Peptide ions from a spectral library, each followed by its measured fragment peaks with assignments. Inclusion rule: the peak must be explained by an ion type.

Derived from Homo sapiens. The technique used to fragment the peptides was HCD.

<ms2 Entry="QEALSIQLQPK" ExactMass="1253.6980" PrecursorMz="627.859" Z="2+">
<mzs>129.103 130.087 147.113 173.129 183.114 201.088 201.126 226.156 230.114 240.099 241.082 242.152 244.167 258.110 311.136 312.119 329.147 329.184 354.217 355.198 370.211 424.219 425.205 442.268 485.312 511.253 512.240 596.345 613.369 618.855 624.343 726.454 752.398 813.488 865.480 926.568 993.538 997.608</mzs>
<intensities>416 146 196 156 97 99 175 253 115 276 223 196 1000 160 251 268 183 227 225 300 145 178 54 102 165 147 94 136 268 231 120 217 325 523 111 54 211 228</intensities>
<label>"y1-H2O+" "y1-NH3+" "y1+" "int(LS-CO)" "int(LS-H2O)" "int(EA)" "int(LS)" "y2-H2O+" "a2+" "b2-H2O+" "b2-NH3+" "int(IQ)" "y2+" "b2+" "b3-H2O+" "b3-NH3+" "b3+" "int(SIQ)" "y3-H2O+" "y3-NH3+" "int(QLQ)" "b4-H2O+" "b4-NH3+" "int(LSIQ)" "y4+" "b5-H2O+" "b5-NH3+" "y5-NH3+" "y5+" "precursor-H2O++" "b6-H2O+" "y6+" "b7-H2O+" "y7+" "b8-H2O+" "y8+" "b9-H2O+" "y9+"</label>
</ms2>
ID confidence: confident

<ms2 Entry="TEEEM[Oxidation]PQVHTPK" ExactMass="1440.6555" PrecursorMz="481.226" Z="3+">
<mzs>129.103 130.086 147.114 203.103 213.088 231.098 244.166 277.085 345.214 403.731 406.130 475.228 477.249 532.764 541.770 597.284 597.784 606.290 606.791 661.809 670.813 671.317</mzs>
<intensities>61 31 51 746 90 769 185 54 80 222 56 49 82 57 81 593 607 762 1000 56 203 262</intensities>
<label>"y1-H2O+" "y1-NH3+" "y1+" "a2+" "b2-H2O+" "b2+" "y2+" "int(EM[Oxidation])" "y3+" "y7++" "int(EEM[Oxidation])" "precursor-H2O+++" "y8++" "y9-H2O++" "y9++" "y10-H2O++" "y10-NH3++" "y10++" "y10++ iso1" "y11-H2O++" "y11++" "y11++ iso1"</label>
</ms2>
ID confidence: confident

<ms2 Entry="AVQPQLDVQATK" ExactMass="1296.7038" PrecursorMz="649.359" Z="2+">
<mzs>129.102 130.087 143.118 147.113 171.113 226.118 230.150 248.161 299.171 319.197 339.204 429.245 430.230 442.745 447.258 454.228 500.276 546.325 553.299 555.304 661.352 681.353 734.376 774.434 885.469 981.536 999.547</mzs>
<intensities>45 19 496 35 284 149 23 48 132 49 33 26 36 39 98 35 137 183 29 162 161 36 34 205 43 50 1000</intensities>
<label>"y1-H2O+" "y1-NH3+" "a2+" "y1+" "b2+" "int(QP)" "y2-H2O+" "y2+" "b3+" "y3+" "int(PQL)" "y4-H2O+" "y4-NH3+" "y8-H2O++" "y4+" "int(PQLD)" "y9++" "y5+" "int(PQLDV)" "y10-H2O++" "y6+" "int(PQLDVQ)" "b7-H2O+" "y7+" "y8-NH3+" "y9-H2O+" "y9+"</label>
</ms2>
ID confidence: confident